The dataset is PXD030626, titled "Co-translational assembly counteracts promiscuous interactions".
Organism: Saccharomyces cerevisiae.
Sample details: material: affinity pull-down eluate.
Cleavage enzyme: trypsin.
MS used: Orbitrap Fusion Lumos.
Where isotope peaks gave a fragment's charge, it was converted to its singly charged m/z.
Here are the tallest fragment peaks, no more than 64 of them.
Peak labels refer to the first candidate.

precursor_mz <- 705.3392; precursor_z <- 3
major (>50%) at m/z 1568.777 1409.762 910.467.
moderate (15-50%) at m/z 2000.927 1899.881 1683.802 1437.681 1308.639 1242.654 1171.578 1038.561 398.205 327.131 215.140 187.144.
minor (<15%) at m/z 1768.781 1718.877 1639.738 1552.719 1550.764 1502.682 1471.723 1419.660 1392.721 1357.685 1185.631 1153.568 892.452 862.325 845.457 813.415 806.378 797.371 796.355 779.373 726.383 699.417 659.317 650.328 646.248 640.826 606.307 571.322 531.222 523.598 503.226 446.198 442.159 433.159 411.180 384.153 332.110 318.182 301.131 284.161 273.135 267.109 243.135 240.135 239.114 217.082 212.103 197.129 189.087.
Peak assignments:
398.205,y_3
726.383,y_7
813.415,y_8
910.467,y_9
1038.561,y_10
1185.631,y_11
1242.654,y_12
1357.685,y_13
1471.723,y_14
1568.777,y_15
1683.802,y_16
1899.881,y_18
2000.927,y_19
215.140,b_2
1502.682,b_15
243.135,y_2-H2O
892.452,y_9-H2O
1550.764,y_15-H2O
197.129,b_2-H2O
284.161,b_3-H2O
187.144,a_2
189.087,TS internal
212.103,PN internal
217.082,SE internal
239.114,HE-CO internal
267.109,HE internal
327.131,DPN internal
332.110,SED internal
384.153,PNDG internal
433.159,TSED internal
442.159,DPND internal
531.222,PNDGF internal
659.317,PNDGFK internal
ID: ITSEDPNDGFKPSGGTLHEL
Estimated confidence: 99%
Other candidates: none in contention
Mods: none
Formula: C91H140N24O34
Bonds covered: 14 of 19
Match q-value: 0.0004
Protein: Acetyl-CoA carboxylase (ACC1, Q00955)
Protein positions: 459-478
Residues the ladder does not order: S3-E4, T16-L17, H18-L20